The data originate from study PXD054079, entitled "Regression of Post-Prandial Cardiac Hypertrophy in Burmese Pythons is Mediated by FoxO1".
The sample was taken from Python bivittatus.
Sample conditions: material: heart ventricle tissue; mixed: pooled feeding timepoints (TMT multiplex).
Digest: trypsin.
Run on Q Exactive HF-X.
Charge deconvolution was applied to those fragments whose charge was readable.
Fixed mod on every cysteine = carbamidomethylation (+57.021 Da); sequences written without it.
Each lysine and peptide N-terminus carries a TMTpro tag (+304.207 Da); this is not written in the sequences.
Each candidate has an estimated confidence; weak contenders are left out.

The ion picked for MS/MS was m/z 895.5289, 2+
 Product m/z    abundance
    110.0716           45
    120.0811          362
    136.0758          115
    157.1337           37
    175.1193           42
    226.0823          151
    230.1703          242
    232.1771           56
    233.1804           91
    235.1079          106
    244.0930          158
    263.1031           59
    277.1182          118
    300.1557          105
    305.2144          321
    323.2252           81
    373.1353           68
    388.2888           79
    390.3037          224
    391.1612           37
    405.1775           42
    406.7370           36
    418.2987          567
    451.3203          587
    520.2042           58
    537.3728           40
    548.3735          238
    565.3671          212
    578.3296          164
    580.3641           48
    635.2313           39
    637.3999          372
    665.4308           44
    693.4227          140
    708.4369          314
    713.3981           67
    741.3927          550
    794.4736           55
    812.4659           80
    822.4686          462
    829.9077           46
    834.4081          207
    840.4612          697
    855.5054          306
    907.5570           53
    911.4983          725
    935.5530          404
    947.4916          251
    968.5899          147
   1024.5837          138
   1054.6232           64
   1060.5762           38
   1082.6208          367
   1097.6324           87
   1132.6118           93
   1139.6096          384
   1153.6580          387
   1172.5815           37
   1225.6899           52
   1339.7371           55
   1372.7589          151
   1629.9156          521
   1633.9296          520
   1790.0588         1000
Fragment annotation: {"451.3203": "y1+ +K", "637.3999": "y2+ +W", "708.4369": "y3+ +A", "855.5054": "y4+ +F", "968.5899": "y5+ +L", "1097.6324": "y6+ +E", "1225.6899": "y7+ +Q", "1372.7589": "y8+ +F", "418.2987": "b1+ +L", "565.3671": "b2+ +F", "693.4227": "b3+ +Q", "822.4686": "b4+ +E", "935.5530": "b5+ +L", "1082.6208": "b6+ +F", "1153.6580": "b7+ +A", "1339.7371": "b8+ +W", "390.3037": "a1+", "537.3728": "a2+", "665.4308": "a3+", "794.4736": "a4+", "907.5570": "a5+", "1054.6232": "a6+", "1790.0588": "parent+", "405.1775": "internal FQE", "120.0811": "immonium F", "305.2144": "whole tag"}
Likeliest peptide: LFQELFAWK (99%)
Modifications: only the fixed ones | Formula: C76[13C]14H134N14[15N]4O19 | From protein: Dynein heavy chain, cytosolic (DYNC1H1, A0A9F3QUA9) | Residues: 984-992 | Species: Python bivittatus | Neutral mass: 1789.043 Da | Residues the ladder does not order: none